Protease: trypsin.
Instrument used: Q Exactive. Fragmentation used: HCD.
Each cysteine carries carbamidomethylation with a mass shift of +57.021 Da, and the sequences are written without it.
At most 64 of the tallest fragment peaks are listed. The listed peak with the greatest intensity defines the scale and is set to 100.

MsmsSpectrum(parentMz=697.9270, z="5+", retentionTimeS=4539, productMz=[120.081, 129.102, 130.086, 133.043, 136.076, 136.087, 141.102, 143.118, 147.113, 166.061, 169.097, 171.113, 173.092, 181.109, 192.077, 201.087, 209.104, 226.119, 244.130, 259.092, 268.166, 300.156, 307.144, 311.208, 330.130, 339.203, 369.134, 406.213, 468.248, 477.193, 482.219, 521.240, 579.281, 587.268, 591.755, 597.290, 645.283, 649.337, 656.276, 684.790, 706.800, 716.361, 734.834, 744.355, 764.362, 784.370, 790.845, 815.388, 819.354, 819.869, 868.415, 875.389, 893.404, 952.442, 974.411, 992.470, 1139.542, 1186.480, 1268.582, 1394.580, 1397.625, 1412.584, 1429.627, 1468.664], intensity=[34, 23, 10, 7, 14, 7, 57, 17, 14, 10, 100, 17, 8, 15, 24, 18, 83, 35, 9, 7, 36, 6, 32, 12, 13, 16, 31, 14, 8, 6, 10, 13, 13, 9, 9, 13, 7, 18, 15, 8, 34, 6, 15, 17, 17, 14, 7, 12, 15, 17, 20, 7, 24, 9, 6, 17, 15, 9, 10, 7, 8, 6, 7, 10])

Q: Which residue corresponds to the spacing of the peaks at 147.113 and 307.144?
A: Gap of 160.031 observed, consistent with residue mass 160.031 for cysteine (C) with carbamidomethylation.

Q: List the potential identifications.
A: AHCIYGLHN(+0.98)DETPAGLPAVAEEFVEDKDVCK
Certainty: 0.95

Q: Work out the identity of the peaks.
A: [(120.081, "Imm-F"), (129.102, "y1-H2O"), (130.086, "y1-NH3"), (133.043, "Imm-C(cam)"), (136.076, "Imm-Y"), (141.102, "int(PA-CO)"), (143.118, "int(GL-CO)"), (147.113, "y1"), (169.097, "int(PA)"), (171.113, "int(GL)"), (173.092, "int(AE-CO)"), (181.109, "a2"), (201.087, "int(AE)"), (209.104, "b2"), (226.119, "int(PAG)"), (244.130, "int(DK)"), (259.092, "int(EE)"), (268.166, "int(GLP)"), (300.156, "int(VAE)"), (307.144, "y2"), (330.130, "int(AEE)"), (339.203, "int(PAGL)"), (369.134, "b3"), (406.213, "y3"), (468.248, "int(PAVAE)"), (482.219, "b4"), (521.240, "y4"), (579.281, "y15+++"), (591.755, "b10++"), (597.290, "int(PAVAEE)"), (645.283, "b5"), (649.337, "y5"), (656.276, "b11++"), (706.800, "b12++"), (734.834, "y12++"), (764.362, "y6"), (784.370, "y13++"), (790.845, "b14++"), (815.388, "b7"), (819.354, "b15++"), (868.415, "y15++"), (875.389, "y7-H2O"), (893.404, "y7"), (952.442, "b8"), (992.470, "y8"), (1139.542, "y9"), (1268.582, "y10"), (1394.580, "b12-H2O"), (1397.625, "y11"), (1412.584, "b12"), (1468.664, "y12")]

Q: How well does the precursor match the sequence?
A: Using the theoretical m/z of 697.9256, one obtains an error of +2.0 ppm.

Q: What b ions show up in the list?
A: b2, b3, b4, b5, b7, b8, b10, b11, b12, b14 and b15.